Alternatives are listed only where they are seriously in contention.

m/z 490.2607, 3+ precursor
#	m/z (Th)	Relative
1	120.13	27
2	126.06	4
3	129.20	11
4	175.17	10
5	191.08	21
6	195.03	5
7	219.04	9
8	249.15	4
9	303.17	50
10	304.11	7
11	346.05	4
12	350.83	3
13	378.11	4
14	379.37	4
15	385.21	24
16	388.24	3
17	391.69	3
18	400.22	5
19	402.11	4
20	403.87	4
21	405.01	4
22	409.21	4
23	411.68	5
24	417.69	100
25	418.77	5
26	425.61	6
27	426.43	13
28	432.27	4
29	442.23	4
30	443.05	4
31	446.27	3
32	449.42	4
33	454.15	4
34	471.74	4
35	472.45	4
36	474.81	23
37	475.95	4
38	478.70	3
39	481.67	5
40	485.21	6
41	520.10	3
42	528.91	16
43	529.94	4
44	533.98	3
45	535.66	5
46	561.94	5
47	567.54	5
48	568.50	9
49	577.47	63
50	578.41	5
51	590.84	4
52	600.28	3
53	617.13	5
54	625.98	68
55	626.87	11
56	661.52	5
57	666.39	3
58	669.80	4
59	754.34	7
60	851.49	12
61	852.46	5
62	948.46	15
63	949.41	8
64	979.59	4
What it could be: {"FAPPPRGQEADKR": 0.99}
Mods: none
Calculated monoisotopic mass: 1467.7583 Da
Precursor error: +1.4 ppm
Bonds covered: 8 of 12
Organism: Methylorubrum extorquens
Explained peaks:
- y1, 175.17
- y2, 303.17
- y9++, 528.91
- y10++, 577.47
- y11++, 625.98
- y12++, 661.52
- b2, 219.04
- b6, 666.39
- b8, 851.49
- b8++, 426.43
- y3-H2O, 400.22
- y5-H2O, 600.28
- y10-H2O++, 568.50
- a2, 191.08
- a4 or y10+++, 385.21
- immonium F, 120.13
- b8 13C, 852.46

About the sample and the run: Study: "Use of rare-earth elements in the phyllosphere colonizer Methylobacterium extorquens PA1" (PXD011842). The sample was sourced from Methylorubrum extorquens PA1. Experimental condition: strain: PA1; material: bacterial cells. Digestion was done with trypsin. Acquired on Orbitrap Fusion with HCD. MS2 resolution: low (0.5 m/z tolerance).